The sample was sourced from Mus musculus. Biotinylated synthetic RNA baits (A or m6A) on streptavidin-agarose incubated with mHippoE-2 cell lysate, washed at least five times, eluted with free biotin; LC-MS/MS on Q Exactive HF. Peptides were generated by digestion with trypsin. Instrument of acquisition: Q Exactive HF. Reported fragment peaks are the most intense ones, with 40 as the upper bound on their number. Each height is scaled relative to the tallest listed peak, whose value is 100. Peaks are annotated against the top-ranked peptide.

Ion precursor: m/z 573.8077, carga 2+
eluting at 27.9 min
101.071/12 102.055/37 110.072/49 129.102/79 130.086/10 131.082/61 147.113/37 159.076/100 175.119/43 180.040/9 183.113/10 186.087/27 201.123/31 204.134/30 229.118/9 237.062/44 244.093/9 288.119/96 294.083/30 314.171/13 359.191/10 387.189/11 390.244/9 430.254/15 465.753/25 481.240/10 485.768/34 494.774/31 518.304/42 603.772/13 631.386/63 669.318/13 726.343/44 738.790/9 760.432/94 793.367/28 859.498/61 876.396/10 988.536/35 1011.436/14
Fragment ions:
159.08,b2
288.12,b3
760.43,y6
631.39,y5
131.08,a2
859.50,y7
175.12,y1
518.30,y4
102.06,E immonium
988.54,y8
485.77,y8-18^2
201.12,EV-28 internal
494.77,y8^2
430.25,y7^2
101.07,Q immonium
387.19,b4
359.19,a4
229.12,EV internal
390.24,y3
Likeliest peptide: SAEVELQSKR [very high, 99%]
Monoisotopic mass: 1145.6041 Da
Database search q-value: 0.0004
Observed mass: 1145.601 Da
Order taken from the database: S1-A2, S8-K9